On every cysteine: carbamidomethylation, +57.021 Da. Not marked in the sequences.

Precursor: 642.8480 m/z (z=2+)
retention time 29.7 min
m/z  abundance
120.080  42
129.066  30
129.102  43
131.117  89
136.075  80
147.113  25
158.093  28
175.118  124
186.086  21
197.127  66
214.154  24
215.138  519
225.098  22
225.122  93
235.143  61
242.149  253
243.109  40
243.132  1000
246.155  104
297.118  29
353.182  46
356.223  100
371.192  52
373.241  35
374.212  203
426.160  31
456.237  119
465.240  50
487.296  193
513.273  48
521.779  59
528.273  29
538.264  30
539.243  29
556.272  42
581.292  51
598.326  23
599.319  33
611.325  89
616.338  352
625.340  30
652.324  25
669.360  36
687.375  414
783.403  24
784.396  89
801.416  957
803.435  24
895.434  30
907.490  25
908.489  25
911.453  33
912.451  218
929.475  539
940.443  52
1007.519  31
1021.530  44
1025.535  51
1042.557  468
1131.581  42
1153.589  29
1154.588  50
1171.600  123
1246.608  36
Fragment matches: 175.118 y(1) +R; 246.155 y(2) +A; 374.212 y(3) +Q; 487.296 y(4) +I; 616.338 y(5) +E; 687.375 y(6) +A; 801.416 y(7) +N; 929.475 y(8) +Q; 465.240 y(8)++; 1042.557 y(9) +L; 521.779 y(9)++; 1171.600 y(10) +E; 243.132 b(2) +IE; 158.093 y(1)-NH3; 783.403 y(7)-H2O; 784.396 y(7)-NH3; 912.451 y(8)-NH3; 456.237 y(8)-H2O++; 1025.535 y(9)-NH3; 513.273 y(9)-NH3++; 1153.589 y(10)-H2O; 225.122 b(2)-H2O; 581.292 b(5)-NH3; 652.324 b(6)-NH3; 1021.530 b(9)-H2O; 215.138 a(2); 186.086 internal NA; 214.154 internal LQ-CO; 242.149 internal LQ; 243.109 internal QN; 353.182 internal ELQ-H2O; 371.192 internal ELQ
Candidate: IELQNAEIQAR
Certainty: 0.99
Modifications: none
Theoretical neutral mass: 1283.6834 Da
Error: -1.5 ppm
Share of listed intensity explained: 83%
Cleavages seen: 10 of 10
Protein match: DNA topoisomerase (top-3b, H1UBJ9)
Organism: Caenorhabditis elegans
Neutral mass: 1283.681 Da
Residues whose order the peaks leave open: none

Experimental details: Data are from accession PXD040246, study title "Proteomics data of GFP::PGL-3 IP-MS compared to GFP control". Organism(s): Caenorhabditis elegans. Embryo extracts incubated with GFP-Trap beads, washed, boiled in SDS buffer, SDS-PAGE and in-gel digestion; nanoLC (C18, 73-min gradient) on Orbitrap Exploris 480 with FAIMS Pro (CV -45/-65), DDA, label-free quantification. Sample details: material: embryos; treatment: heat stress (26 °C); extract: GFP-Trap immunoprecipitation. Proteolytic enzyme: trypsin. The spectra come from Orbitrap Exploris 480, and fragmentation was by HCD.